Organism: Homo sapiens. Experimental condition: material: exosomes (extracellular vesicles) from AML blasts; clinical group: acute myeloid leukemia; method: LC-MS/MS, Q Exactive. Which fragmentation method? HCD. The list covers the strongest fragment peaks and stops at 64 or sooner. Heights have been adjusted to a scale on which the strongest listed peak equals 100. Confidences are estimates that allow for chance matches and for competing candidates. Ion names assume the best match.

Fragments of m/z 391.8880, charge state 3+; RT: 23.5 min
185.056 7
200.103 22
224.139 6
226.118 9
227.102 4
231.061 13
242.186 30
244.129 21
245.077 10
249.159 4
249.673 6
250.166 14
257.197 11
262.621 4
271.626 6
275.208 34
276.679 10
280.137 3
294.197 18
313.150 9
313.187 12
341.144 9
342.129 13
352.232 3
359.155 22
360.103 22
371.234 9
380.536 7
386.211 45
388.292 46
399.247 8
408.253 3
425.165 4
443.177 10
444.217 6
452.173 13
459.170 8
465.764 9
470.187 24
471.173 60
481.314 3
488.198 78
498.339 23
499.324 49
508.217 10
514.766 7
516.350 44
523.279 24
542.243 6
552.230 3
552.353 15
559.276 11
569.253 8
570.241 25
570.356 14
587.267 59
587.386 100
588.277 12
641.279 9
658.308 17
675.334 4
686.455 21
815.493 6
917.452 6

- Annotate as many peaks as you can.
  y2 +KK = 275.21, y3 +L = 388.29, y4 +Q = 516.35, y5 +A = 587.39, y5^2+ = 294.20, y6 +V = 686.46, y7 +E = 815.49, y7^2+ = 408.25, y8^2+ +D = 465.76, y9^2+ +D = 523.28, b2 +KD = 244.13, b3 +D = 359.16, b4 +E = 488.20, b5 +V = 587.27, b6 +A = 658.31, y2-18 = 257.20, y4-18 = 498.34, y4-17 = 499.32, y4-17^2+ = 250.17, y5-17 = 570.36, y7-18^2+ = 399.25, y9-17^2+ = 514.77, b2-18 = 226.12, b2-17 = 227.10, b3-18 = 341.14, b3-17 = 342.13, b4-18 = 470.19, b4-17 = 471.17, b5-18 = 569.25, b5-17 = 570.24, b6-17 = 641.28, a5 = 559.28, precursor-17^3+ = 386.21, int AQ = 200.10, int DD = 231.06, int LK = 242.19, int DE = 245.08, int AQL = 313.19, int DDE = 360.10, int DDEV = 459.17

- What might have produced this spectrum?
  KDDEVAQLKK
Match confidence: near certain, 99%

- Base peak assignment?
  m/z 587.386 represents y5, namely the last 5 residues (AQLKK), charge 1+.

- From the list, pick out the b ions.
  b2, b3, b4, b5 and b6.

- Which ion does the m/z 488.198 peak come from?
  The ion at m/z 488.198 is b4, corresponding to the first 4 residues (KDDE), charge 1+.